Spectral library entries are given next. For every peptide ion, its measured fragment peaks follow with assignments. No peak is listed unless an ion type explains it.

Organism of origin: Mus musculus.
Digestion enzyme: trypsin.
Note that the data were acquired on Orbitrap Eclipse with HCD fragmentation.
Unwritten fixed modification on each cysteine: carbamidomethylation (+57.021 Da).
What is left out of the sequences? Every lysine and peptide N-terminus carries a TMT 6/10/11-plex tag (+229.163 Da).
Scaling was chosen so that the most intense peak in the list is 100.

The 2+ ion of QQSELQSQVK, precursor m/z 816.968
- 230.170,100 cleaved tag
- 327.130,4 internal QSE-H2O
- 330.165,2 internal SEL
- 330.234,20 a1
- 345.140,3 internal QSE
- 358.229,27 b1
- 376.275,25 y1
- 458.224,2 internal QSEL
- 458.292,5 a2
- 475.344,7 y2
- 486.287,14 b2
- 545.323,5 a3
- 555.308,2 b3-H2O
- 573.319,9 b3
- 603.401,3 y3
- 674.366,11 a4
- 684.349,3 b4-H2O
- 685.336,2 b4-NH3
- 690.434,6 y4
- 702.361,20 b4
- 943.501,5 b6
- 1030.535,2 b7
Confidence: 99%

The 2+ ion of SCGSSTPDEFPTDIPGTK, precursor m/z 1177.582
- 120.081,3 imm. F
- 155.082,2 internal PG
- 171.113,3 internal TP-CO
- 199.107,3 internal TP
- 213.087,11 internal PD
- 230.170,100 cleaved tag
- 289.207,7 a1
- 296.124,9 internal TPD-H2O
- 305.091,2 internal CGS
- 314.134,21 internal TPD
- 317.202,16 b1
- 342.129,18 internal PDE
- 376.275,25 y1
- 449.237,9 a2
- 461.203,7 internal FPTD
- 477.232,9 b2
- 477.323,7 y2
- 489.197,5 internal PDEF
- 506.258,3 a3
- 534.253,12 b3
- 534.344,8 y3
- 593.290,17 a4
- 613.386,4 y4-H2O
- 621.285,19 b4
- 631.396,66 y4
- 680.322,15 a5
- 690.307,7 b5-H2O
- 708.317,21 b5
- 744.480,7 y5
- 781.369,15 a6
- 791.353,7 b6-H2O
- 809.364,17 b6
- 1021.443,18 b8
- 1057.603,2 y8
- 1058.607,3 y8 13C
- 1122.488,4 a9
- 1150.485,11 b9
- 1269.556,4 a10
- 1297.550,3 b10
Confidence: 99%

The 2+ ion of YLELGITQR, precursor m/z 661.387
- 112.087,8 imm. R-NH3
- 136.076,10 imm. Y
- 158.092,30 y1-NH3
- 175.119,98 y1
- 212.103,8 internal TQ-H2O
- 230.114,24 internal TQ
- 230.170,100 cleaved tag
- 243.134,9 internal LE
- 286.151,17 y2-NH3
- 303.178,8 y2
- 365.239,28 a1
- 387.199,14 y3-NH3
- 393.234,48 b1
- 478.323,8 a2
- 506.318,26 b2
- 574.331,12 y5
- 607.366,14 a3
- 635.360,70 b3
- 687.415,34 y6
- 748.444,26 b4
- 805.466,94 b5
- 816.457,16 y7
- 890.555,10 a6
- 918.550,18 b6
- 929.541,28 y8
Confidence: 99%

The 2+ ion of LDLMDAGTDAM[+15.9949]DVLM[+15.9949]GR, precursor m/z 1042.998
- 158.092,10 y1-NH3
- 175.119,18 y1
- 215.114,4 y2-NH3
- 230.170,100 cleaved tag
- 232.140,10 y2
- 315.177,4 y3-CH4SO
- 315.259,19 a1
- 343.254,23 b1
- 428.262,4 y4-CH4SO
- 458.281,78 b2
- 527.330,38 y5-CH4SO
- 543.370,6 a3
- 571.365,21 b3
- 642.356,6 y6-CH4SO
- 702.404,13 b4
- 817.431,53 b5
- 860.428,4 y8-CH4SO
- 888.469,13 b6
- 945.489,7 b7
- 1046.537,4 b8
- 1133.567,4 a9
- 1161.563,24 b9
- 1232.599,5 b10
- 1430.661,9 b12-CH4SO
Confidence: 99%

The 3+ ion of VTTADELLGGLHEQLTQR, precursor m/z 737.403
- 110.071,63 imm. H
- 175.119,24 y1
- 228.134,22 internal LGG
- 230.170,81 cleaved tag
- 239.114,6 internal HE-CO
- 245.077,6 internal DE
- 249.098,5 internal HE-H2O
- 267.109,9 internal HE
- 301.244,11 a1
- 329.238,22 b1
- 365.193,6 internal GGLH
- 404.225,7 y3
- 430.286,11 b2
- 456.238,14 y7++
- 513.323,5 b3-H2O
- 517.309,9 y4
- 531.334,17 b3
- 602.370,18 b4
- 645.368,27 y5
- 717.398,84 b5
- 756.400,6 y6-H2O
- 774.410,43 y6
- 818.445,14 a6
- 846.440,100 b6
- 911.469,28 y7
- 931.529,7 a7
- 959.524,40 b7
- 1081.573,10 y9
- 1121.568,5 y10-NH3
- 1129.630,5 b9
- 1138.595,51 y10
- 1186.650,14 b10
- 1251.678,21 y11
Confidence: 99%

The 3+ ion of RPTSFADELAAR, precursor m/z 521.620
- 120.081,37 imm. F
- 158.092,13 y1-NH3
- 175.119,44 y1
- 230.170,100 cleaved tag
- 317.193,7 y3
- 430.277,12 y4
- 502.771,25 b7++
- 559.319,13 y5
- 567.292,11 b8++
- 654.376,7 b4-NH3
- 674.346,10 y6
- 745.384,8 y7
Confidence: 99%